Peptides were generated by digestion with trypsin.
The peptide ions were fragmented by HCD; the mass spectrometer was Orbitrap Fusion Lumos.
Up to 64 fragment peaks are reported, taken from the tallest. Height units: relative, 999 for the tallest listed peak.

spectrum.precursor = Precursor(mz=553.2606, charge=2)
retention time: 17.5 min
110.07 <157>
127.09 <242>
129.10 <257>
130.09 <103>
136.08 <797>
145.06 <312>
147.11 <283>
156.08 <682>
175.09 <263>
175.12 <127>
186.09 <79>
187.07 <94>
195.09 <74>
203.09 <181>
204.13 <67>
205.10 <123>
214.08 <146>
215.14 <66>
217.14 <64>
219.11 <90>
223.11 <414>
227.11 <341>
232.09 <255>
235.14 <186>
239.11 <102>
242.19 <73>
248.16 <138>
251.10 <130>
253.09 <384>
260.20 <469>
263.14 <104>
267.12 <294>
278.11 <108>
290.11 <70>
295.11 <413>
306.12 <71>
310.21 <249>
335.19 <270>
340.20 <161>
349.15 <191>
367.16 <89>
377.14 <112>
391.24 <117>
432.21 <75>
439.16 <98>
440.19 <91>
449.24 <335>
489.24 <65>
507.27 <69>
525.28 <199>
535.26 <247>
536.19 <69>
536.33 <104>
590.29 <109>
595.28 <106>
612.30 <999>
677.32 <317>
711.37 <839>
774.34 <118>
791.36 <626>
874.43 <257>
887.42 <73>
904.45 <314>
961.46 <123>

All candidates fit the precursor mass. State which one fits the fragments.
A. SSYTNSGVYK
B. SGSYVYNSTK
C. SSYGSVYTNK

Candidate B. Matched ions (b and y): 1 for A, 10 for B and 2 for C.

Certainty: near certain, 99%
Peak assignments: 129.10 -> y1-H2O | 130.09 -> y1-NH3 | 136.08 -> Imm-Y | 145.06 -> b2 | 147.11 -> y1 | 214.08 -> b3-H2O | 232.09 -> b3 | 248.16 -> y2 | 335.19 -> y3 | 432.21 -> y4-NH3 | 449.24 -> y4 | 595.28 -> y5-NH3 | 612.30 -> y5 | 711.37 -> y6 | 874.43 -> y7 | 961.46 -> y8
Likely also present: AMINSTNAER [z=2] - 175.12 -> y1 | 203.09 -> b2 | 489.24 -> y4 | 590.29 -> y5 | 677.32 -> y6 | 791.36 -> y7 | 904.45 -> y8